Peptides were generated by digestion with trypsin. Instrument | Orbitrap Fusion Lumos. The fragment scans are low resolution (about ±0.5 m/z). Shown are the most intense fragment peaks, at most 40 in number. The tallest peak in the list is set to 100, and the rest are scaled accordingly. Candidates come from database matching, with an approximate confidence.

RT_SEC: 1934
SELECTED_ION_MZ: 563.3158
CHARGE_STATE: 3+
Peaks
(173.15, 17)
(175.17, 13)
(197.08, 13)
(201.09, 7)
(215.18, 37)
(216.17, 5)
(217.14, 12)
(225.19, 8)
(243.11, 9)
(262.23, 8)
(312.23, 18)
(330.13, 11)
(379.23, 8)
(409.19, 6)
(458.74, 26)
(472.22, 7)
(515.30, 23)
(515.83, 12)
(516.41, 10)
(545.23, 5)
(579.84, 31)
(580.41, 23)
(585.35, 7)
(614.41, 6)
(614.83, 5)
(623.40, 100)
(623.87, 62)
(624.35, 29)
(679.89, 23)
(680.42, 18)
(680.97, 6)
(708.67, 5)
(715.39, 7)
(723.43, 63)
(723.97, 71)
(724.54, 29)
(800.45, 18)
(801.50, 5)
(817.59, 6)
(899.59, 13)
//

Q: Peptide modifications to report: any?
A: The answer is no.

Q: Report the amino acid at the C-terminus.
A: R = arginine.

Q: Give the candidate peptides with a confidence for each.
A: ELSLSEIVSQIGTRR, 0.99

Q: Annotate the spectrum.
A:
175.17 y1+
215.18 a2+
225.19 b2-H2O+
243.11 b2+
312.23 b3-H2O+
330.13 b3+
409.19 y7++
458.74 y8++
472.22 y4-NH3+
515.30 y9++
579.84 y10++
585.35 y5-NH3+
614.41 y11-H2O++
623.40 y11++
723.43 y13++
800.45 y7-NH3+
801.50 y7-NH3+ isotope
817.59 y7+

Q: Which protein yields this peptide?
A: superoxide dismutase (MSD3, A8J3M8), residues 93 to 107.

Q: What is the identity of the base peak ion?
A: Identity of m/z 623.40: y11++ - the last 11 residues (SEIVSQIGTRR), charge 2+.

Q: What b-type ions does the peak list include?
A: b2 and b3.

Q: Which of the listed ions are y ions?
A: y1, y7, y8, y9, y10, y11 and y13.